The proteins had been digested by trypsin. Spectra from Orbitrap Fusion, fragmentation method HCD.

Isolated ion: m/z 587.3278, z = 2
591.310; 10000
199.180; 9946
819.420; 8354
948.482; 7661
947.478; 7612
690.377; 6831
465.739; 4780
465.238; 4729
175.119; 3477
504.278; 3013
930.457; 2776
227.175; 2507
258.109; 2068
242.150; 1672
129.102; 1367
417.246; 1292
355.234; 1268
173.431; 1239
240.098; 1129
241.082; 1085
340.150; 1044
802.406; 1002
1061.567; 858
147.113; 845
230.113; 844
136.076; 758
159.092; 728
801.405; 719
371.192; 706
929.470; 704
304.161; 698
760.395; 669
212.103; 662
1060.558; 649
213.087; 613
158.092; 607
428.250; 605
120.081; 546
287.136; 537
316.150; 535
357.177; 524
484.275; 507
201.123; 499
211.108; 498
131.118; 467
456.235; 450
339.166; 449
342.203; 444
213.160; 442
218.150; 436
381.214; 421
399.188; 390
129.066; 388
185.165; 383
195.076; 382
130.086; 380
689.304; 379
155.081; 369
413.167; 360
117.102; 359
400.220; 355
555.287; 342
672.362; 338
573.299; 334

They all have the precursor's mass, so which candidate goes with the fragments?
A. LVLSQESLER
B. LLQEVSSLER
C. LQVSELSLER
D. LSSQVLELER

LLQEVSSLER, option B. Totals of matched b and y ions: 6 for A, 12 for B, 7 for C and 5 for D.

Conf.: confident
Peaks accounted for:
y1: 175.119
y2: 304.161
y3: 417.246
y4: 504.278
y5: 591.310
y6: 690.377
y7: 819.420
y8: 947.478
y9: 1060.558
b2: 227.175
b3: 355.234
b4: 484.275
y1-17: 158.092
y2-17: 287.136
y3-17: 400.220
y5-18: 573.299
y6-18: 672.362
y7-18: 801.405
y8-18: 929.470
y8-17: 930.457
y8-18^2: 465.238
a2: 199.180
int SL: 201.123
int QE-28: 230.113
int QE-18: 240.098
int LQ: 242.150
int QE: 258.109
int EVS: 316.150
int QEV-18: 339.166
int QEV: 357.177
int LQE: 371.192
y8-18^2 iso1: 465.739
y8 iso1: 948.482
y9 iso1: 1061.567